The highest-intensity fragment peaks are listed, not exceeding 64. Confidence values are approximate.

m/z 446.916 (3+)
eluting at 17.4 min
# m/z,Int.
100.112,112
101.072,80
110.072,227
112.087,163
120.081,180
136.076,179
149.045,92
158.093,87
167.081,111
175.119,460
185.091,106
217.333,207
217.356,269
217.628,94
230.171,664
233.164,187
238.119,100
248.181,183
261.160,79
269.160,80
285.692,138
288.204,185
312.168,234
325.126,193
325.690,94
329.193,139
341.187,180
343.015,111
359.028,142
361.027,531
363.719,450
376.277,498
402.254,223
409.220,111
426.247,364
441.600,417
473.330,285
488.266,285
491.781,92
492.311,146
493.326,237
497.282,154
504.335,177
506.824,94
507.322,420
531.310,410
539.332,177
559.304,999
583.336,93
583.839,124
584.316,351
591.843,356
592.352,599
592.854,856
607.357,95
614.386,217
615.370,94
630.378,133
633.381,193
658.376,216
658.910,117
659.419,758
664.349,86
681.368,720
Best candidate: [TMT6plex]-GSGGAVPSAPGPR
Match confidence: high, 99%
Mods: a TMT 6/10/11-plex tag on the N-terminus
Elemental formula: C54[13C]4H96N17[15N]O18
Monoisotopic mass: 1337.7255 Da
Share of listed intensity explained: 36%
Species: Rattus norvegicus
Order not fixed by the main ion series: G1-G4, G11-P12
Peak identities:
y(1) 175.119
y(3) 329.193
y(4) 426.247
y(5) 497.282
y(6) 584.316
y(7) 681.368
y(7)(2+) 341.187
b(4) 488.266
b(5) 559.304
b(6) 658.376
y(1)-NH3 158.093
y(3)-NH3 312.168
y(4)-NH3 409.220
y(7)-NH3 664.349
a(5) 531.310
a(6) 630.378
imm R-NH3 112.087
whole tag 230.171

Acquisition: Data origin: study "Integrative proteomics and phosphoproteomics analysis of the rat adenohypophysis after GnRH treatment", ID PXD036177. Taxon: Rattus norvegicus. The sample: material: adenohypophysis; multiplexed conditions: negative control and GnRH (gonadorelin) treated. The proteins underwent trypsin digestion. Peptides were fragmented with HCD and the spectra were recorded on Q Exactive HF.